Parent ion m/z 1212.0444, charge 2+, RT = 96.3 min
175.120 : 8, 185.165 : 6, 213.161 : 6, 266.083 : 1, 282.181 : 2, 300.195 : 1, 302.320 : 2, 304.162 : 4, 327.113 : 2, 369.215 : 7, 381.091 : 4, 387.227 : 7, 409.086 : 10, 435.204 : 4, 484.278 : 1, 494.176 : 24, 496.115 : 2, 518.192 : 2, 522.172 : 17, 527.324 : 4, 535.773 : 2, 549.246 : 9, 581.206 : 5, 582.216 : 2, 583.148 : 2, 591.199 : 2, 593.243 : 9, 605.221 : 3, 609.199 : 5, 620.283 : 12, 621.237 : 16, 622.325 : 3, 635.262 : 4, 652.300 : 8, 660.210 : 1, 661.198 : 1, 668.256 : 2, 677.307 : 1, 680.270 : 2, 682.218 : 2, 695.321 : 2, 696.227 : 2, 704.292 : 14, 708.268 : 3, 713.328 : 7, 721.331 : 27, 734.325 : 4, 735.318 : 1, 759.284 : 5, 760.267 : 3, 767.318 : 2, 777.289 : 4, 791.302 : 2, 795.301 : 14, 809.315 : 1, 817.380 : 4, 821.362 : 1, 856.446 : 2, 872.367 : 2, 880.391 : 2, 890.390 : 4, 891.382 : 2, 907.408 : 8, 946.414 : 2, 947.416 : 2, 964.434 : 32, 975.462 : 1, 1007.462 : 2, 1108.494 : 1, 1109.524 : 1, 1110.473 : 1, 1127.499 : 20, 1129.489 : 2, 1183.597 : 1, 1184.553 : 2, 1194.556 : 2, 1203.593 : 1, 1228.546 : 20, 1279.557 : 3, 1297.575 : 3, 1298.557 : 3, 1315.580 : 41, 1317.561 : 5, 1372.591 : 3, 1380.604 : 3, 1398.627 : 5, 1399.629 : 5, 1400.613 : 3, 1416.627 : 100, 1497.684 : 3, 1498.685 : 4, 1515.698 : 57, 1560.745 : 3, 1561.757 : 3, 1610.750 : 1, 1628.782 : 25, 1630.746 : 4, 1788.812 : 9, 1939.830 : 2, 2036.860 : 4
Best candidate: LVSSPC(+47.98)C(+57.02)IVTSTYGWTANMER
Match confidence: very likely, 90%
Not ruled out: none in contention
Theoretical neutral mass: 2422.0603 Da
Mass error: +5.7 ppm
Share of listed intensity explained: 73%
Cleavages seen: 19 of 20
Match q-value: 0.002
Protein's organism: Homo sapiens
Observed mass: 2422.074 Da
Residues whose order the peaks leave open: L1-V2
Assignments: y12 1416.627; y13 1515.698; y11 1315.580; y8 964.434; y6 721.331; y14 1628.782; y9 1127.499; y10 1228.546; PC(+47.98)C(+57.02)I internal 522.172; PC(+47.98)C(+57.02)IV internal 621.237; b7 795.301; y5 620.283; PC(+47.98)C(+57.02) internal 409.086; y15 1788.812; y4 549.246; y7 907.408; y1 175.120; b4-18 369.215; b4 387.227; b2 213.161; a2 185.165; y12-18 13C 1399.629; y12-18 1398.627; y2 304.162; b8-18 890.390; y3 435.204; y13-18 13C 1498.685; b7-18 777.289; y17 2036.860; y11-17 1298.557; y13-18 1497.684; y11-18 1297.575; b3-18 282.181; b9 1007.462; y8-17 947.416; SPC(+47.98)C(+57.02) internal 496.115; y8-18 946.414; y16 1939.830; y14-18 1610.750; b3 300.195; y9-17 1110.473; b10 1108.494; b5 484.278

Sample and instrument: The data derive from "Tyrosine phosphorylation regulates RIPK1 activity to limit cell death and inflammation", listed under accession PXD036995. Source species: Homo sapiens. The study asks how tyrosine phosphorylation of RIPK1 regulates TNF-induced cell death and inflammation. For the proteomics part, Flag-tagged human RIPK1 was overexpressed in HEK293T cells and immunoprecipitated to identify associated proteins, including candidate kinases, by LC-MS/MS of excised gel bands. The sample: strain: HEK293T; material: cells; genotype: overexpression of Flag-tagged human RIPK1; treatment: anti-Flag pull-down of Flag-RIPK1; extract: anti-Flag immunoprecipitate, in-gel tryptic digest. The digesting enzyme was trypsin. The peptide ions were fragmented by HCD; the mass spectrometer was Orbitrap Fusion.